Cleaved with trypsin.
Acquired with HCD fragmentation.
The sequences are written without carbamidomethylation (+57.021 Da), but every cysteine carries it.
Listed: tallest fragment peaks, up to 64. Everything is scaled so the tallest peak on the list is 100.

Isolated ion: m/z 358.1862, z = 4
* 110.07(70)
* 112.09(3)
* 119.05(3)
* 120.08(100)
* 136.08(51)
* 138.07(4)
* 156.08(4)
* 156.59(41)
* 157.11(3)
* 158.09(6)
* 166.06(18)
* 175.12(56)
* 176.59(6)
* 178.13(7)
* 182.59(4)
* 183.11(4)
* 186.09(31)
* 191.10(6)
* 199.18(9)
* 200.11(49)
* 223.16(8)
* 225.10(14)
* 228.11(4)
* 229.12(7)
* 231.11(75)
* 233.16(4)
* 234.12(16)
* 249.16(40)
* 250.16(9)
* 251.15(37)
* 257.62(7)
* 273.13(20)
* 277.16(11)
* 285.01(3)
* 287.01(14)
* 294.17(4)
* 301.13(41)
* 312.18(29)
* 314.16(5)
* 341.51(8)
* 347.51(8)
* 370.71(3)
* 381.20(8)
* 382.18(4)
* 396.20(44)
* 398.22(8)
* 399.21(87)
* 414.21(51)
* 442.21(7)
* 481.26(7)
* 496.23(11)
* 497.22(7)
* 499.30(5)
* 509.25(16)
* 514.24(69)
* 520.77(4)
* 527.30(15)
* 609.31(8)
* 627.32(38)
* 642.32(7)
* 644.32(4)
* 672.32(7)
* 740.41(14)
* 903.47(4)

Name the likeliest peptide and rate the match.
EFIHYLLDSHR
Match confidence: firm, 99%

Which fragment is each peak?
110.07 immonium H | 112.09 immonium R-NH3 | 120.08 immonium F | 136.08 immonium Y | 156.59 y2 2+ | 157.11 y1-H2O | 158.09 y1-NH3 | 175.12 y1 | 191.10 y3-H2O 2+ | 200.11 y3 2+ | 223.16 IH-CO internal | 225.10 SH internal | 229.12 LD internal | 249.16 YL-CO internal | 251.15 IH internal | 257.62 y4 2+ | 273.13 HY-CO internal | 277.16 YL internal | 294.17 y2-H2O | 301.13 HY internal | 312.18 y2 | 314.16 y5 2+ | 347.51 y8 3+ | 370.71 y6 2+ | 381.20 y3-H2O | 382.18 y3-NH3 | 398.22 FIH internal | 399.21 y3 | 414.21 IHY internal | 496.23 y4-H2O | 509.25 b4-H2O | 514.24 y4 | 520.77 y8 2+ | 527.30 IHYL internal | 609.31 y5-H2O | 627.32 y5 | 672.32 b5-H2O | 740.41 y6 | 903.47 y7

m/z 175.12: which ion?
At m/z 175.12: y1, corresponding to the last residue (R), charge 1+.

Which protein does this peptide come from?
Carbohydrate sulfotransferase 9 (CHST9, Q7L1S5), residues 332 to 342.

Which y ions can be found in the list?
y1, y2, y3, y4, y5, y6, y7 and y8.

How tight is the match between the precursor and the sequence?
+0.5 ppm, based on a calculated m/z of 358.1860.